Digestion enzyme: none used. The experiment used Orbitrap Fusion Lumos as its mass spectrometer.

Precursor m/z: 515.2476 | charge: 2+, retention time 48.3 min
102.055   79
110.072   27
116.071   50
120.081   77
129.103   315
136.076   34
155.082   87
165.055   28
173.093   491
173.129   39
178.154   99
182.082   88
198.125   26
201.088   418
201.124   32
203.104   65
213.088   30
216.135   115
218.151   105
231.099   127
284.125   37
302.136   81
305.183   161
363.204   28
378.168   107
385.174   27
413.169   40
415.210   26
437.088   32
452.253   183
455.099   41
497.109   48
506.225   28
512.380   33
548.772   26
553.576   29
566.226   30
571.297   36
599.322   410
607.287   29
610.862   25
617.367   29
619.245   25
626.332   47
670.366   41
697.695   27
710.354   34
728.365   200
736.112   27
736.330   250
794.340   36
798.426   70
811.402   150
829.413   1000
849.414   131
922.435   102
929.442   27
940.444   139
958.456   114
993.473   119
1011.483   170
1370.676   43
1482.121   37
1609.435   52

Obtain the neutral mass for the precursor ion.
A neutral mass of 1028.481 Da follows from (m/z − 1.00728) × 2.

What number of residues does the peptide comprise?
Residues: 9.

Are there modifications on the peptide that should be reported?
Nope.

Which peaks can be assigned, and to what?
y2: 218.15
y3: 305.18
y4: 452.25
y5: 599.32
y6: 728.37
y7: 829.41
y7²⁺: 415.21
y8: 958.46
b2: 201.09
b3: 302.14
b8: 940.44
y2-NH3: 201.12
y6-H2O: 710.35
y7-H2O: 811.40
b3-H2O: 284.13
b4-H2O: 413.17
b7-H2O: 794.34
b8-H2O: 922.44
a2: 173.09
int. SK-H2O: 198.13
int. ET-CO: 203.10
int. ET-H2O: 213.09
int. SK: 216.14
int. ET: 231.10
int. FSK: 363.20
int. TEF: 378.17
immonium E: 102.06
immonium F: 120.08

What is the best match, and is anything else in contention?
AETEFFSKA
How sure: almost certain